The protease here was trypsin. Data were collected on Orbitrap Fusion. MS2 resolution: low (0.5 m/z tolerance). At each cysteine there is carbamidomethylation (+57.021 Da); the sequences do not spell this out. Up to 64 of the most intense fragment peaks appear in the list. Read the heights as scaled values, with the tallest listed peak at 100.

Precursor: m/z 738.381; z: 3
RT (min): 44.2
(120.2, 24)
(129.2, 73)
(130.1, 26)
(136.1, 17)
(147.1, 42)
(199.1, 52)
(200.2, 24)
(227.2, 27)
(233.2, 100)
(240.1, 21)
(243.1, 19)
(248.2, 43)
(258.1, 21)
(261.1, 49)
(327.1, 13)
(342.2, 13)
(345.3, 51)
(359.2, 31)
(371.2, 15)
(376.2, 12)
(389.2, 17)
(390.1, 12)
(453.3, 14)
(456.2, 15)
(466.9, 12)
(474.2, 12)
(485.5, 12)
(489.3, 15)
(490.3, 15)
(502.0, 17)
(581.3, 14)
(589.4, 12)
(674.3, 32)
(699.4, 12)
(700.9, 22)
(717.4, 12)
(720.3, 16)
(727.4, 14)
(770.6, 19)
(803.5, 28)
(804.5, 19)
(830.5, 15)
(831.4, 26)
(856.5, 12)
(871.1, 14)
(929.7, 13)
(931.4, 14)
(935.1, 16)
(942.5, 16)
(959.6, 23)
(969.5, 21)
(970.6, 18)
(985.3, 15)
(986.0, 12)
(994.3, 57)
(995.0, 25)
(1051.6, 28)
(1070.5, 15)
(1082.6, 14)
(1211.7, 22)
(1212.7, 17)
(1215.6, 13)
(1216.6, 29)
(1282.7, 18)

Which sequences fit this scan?
LLEQAREELEAKEAEEPTK
Assignment confidence: 0.99

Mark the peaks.
129.2 -> y1-H2O+, 147.1 -> y1+, 199.1 -> a2+, 227.2 -> b2+, 248.2 -> y2+, 345.3 -> y3+, 474.2 -> y4+, 485.5 -> b8++, 674.3 -> y6+, 700.9 -> y18+++, 770.6 -> b13++, 803.5 -> y7+, 804.5 -> y7+ isotope, 856.5 -> y15-H2O++, 929.7 -> y16++, 931.4 -> y8+, 935.1 -> b16++, 969.5 -> b8+, 994.3 -> y17++, 1082.6 -> b9+, 1211.7 -> b10+, 1212.7 -> b10+ isotope, 1282.7 -> b11+